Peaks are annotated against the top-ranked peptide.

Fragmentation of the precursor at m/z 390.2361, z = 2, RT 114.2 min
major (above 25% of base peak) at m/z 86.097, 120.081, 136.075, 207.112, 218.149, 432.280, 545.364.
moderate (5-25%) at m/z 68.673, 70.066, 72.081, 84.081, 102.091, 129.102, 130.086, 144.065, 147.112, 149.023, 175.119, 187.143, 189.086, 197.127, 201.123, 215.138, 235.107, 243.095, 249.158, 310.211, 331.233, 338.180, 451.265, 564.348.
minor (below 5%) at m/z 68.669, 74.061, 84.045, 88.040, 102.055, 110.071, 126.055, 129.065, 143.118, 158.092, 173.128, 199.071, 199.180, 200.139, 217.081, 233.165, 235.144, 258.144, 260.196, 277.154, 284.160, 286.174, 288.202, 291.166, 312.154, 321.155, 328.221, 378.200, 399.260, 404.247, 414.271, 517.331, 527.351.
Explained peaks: y_1 +K at 147.112, y_2 +A at 218.149, y_3 +L at 331.233, y_4 +T at 432.280, y_5 +I at 545.364, b_2 +AY at 235.107, y_1-H2O at 129.102, y_1-NH3 at 130.086, y_2-H2O at 200.139, y_2-NH3 at 201.123, y_4-H2O at 414.271, y_5-H2O at 527.351, a_2 at 207.112, int. IT-CO at 187.143, int. IT-H2O at 197.127, int. IT at 215.138, int. YI-CO at 249.158, int. YI at 277.154, int. TLA at 286.174, int. ITL-H2O at 310.211, int. ITL at 328.221, int. YIT at 378.200, int. ITLA at 399.260, immonium T at 74.061, immonium K-NH3 at 84.081, immonium L/I at 86.097, immonium Y at 136.075
Top candidate: AYITLAK (secure, 99%)
Modifications: none
Formula: C37H62N8O10
Monoisotopic mass: 778.4589 Da
Precursor mass error: -1.6 ppm
Share of listed intensity explained: 71%
Organism: Danio rerio
Order taken from the database: A1-Y2

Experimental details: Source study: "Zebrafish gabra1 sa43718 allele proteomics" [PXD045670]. Sampled organism(s): Danio rerio. Experimental condition: material: whole brain homogenate. Digested with trypsin. Analysis was carried out on Q Exactive.